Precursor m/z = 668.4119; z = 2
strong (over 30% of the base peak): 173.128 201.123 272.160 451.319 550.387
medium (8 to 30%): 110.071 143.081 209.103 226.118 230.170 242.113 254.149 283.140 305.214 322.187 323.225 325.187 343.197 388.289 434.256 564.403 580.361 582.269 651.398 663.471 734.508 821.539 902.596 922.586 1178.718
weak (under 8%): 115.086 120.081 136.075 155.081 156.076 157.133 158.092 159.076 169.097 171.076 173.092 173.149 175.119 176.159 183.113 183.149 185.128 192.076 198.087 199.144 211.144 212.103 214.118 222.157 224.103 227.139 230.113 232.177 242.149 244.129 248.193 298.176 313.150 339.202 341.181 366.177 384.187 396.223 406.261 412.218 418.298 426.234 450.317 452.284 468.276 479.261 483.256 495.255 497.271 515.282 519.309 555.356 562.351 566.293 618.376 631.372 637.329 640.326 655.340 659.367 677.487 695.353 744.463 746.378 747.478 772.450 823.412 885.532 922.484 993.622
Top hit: SIAAATSALVK(+304.21) [near certain]
Mods: a TMTpro tag on K11
Formula: C53[13C]7H107N13[15N]2O18
Error: -0.1 ppm
Bonds covered: 9 of 10
Order not fixed by the main ion series: S1-I2
Ions assigned: y1 451.319, y2 550.387, b3 272.160, a2 173.128, b2 201.123, y3 663.471, tag ion 305.214, y4 734.508, y5 821.539, int AAT-H2O 226.118, b4 343.197, y6 922.586, int AA 143.081, b4-H2O 325.187, b3-H2O 254.149, b5-H2O 396.223, int AAA 214.118, y7 993.622, int AT 173.092, int AA-CO 115.086, b6-H2O 497.271, int AAT 244.129, int IA 185.128, int SA 159.076, int AT-H2O 155.081, b2-H2O 183.113, b8-H2O 655.340, int IA-CO 157.133, b6 515.282

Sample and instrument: In terms of species, the sample is from Mus musculus. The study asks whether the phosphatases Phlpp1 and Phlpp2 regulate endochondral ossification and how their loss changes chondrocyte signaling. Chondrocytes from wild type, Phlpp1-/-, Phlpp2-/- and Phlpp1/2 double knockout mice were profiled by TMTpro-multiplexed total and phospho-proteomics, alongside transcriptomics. Recorded for this sample: material: chondrocytes; extract: total protein (unenriched); fraction: 05. The protease used was trypsin. Data acquired on Orbitrap Fusion Lumos.